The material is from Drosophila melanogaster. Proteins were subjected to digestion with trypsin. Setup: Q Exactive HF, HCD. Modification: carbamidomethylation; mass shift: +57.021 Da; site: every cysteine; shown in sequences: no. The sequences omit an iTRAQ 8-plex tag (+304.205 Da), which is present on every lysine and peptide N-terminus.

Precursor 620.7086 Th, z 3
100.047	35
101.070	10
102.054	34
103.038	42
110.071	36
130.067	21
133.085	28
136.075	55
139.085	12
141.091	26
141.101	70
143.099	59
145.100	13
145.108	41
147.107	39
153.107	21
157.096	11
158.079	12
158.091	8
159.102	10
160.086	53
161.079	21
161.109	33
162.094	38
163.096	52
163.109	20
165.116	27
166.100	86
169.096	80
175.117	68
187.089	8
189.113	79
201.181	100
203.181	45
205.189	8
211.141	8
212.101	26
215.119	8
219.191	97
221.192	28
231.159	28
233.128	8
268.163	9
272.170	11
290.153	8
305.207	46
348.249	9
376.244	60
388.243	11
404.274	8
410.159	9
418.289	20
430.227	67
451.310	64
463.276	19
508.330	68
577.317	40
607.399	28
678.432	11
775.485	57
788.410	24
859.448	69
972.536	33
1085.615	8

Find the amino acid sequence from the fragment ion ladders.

Since the precursor at m/z 620.7086 has charge 3+, its neutral mass is 1859.104 Da.

y series, reading in from the C-terminus, initial value water plus a proton (19.018):
y1 451.310: +432.292 = K(+304.21)
y2 508.330: +57.020 = G
y3 607.399: +99.069 = V
y4 678.432: +71.033 = A
y5 775.485: +97.053 = P
Interval from the last y ion to the full peptide (MH+): 1084.63 = a gap that this step does not resolve

From the N-terminus, the b series, with one proton (1.007) as its origin:
b1 376.244: +375.237 = A with the terminal +304.21
b2 463.276: +87.032 = S
b 577.317: +114.041 = a gap consistent with N, or G + G
b 788.410: +211.093 = tentatively N + P, order unknown
b 859.448: +71.038 = A
b 972.536: +113.088 = L/I
b 1085.615: +113.079 = L/I

Together the steps give AS<gap 114.041><gap 211.093>ALLPAVGK, with each open stretch written as its mass. Read L as L or I.

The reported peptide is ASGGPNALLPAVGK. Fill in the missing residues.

Gap 114.041 -> GG (114.043)
Gap 211.093 -> PN (211.096)
Peptide mass: 1859.109 Da (calculated).

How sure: 0.99
Fragment annotation: {"GGP internal": 212.10, "PAV internal": 268.16, "tag ion": 305.21, "a1": 348.25, "b1": 376.24, "y5^2+": 388.24, "y1": 451.31, "b2": 463.28, "y2": 508.33, "b4": 577.32, "y3": 607.40, "y4": 678.43, "y5": 775.49, "b6": 788.41, "b7": 859.45, "b8": 972.54, "b9": 1085.62}